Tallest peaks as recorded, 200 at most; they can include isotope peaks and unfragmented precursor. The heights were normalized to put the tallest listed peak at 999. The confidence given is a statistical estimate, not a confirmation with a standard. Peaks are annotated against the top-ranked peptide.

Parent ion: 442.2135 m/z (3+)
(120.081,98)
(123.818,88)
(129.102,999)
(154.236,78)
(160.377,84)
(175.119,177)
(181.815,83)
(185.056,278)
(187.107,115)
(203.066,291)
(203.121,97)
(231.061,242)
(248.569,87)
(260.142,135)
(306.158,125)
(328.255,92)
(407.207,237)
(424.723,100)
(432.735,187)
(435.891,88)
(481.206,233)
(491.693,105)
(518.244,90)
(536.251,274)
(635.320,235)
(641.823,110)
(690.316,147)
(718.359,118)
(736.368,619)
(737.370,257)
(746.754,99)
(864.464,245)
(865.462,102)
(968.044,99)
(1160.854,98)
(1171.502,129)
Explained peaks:
175.119	y1
203.066	a2
231.061	b2
260.142	int(MK)
306.158	y2
407.207	y3
432.735	y7(2+)
518.244	y4-H2O
536.251	y4
635.320	y5
690.316	b6
718.359	y6-H2O
736.368	y6
737.370	y6 M+1
864.464	y7
865.462	y7 M+1
Candidate peptides: {"DDVMKTVETMR": "very strong, 99%"}
PTMs: none; Monoisotopic mass: 1323.6163 Da; Bonds covered: 8 of 10; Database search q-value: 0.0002; Protein's organism: Trichoplusia ni; Observed mass: 1323.619 Da

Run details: Species of origin: Trichoplusia ni. Sample conditions: strain: High Five cells; material: purified recombinant human UBR4/KCMF1/CALM1 complex with copurified insect proteins; extract: HisTrap affinity and size-exclusion purification. Proteolysis was carried out with Asp-N. Spectra were acquired by HCD fragmentation; the instrument was Orbitrap Exploris 480.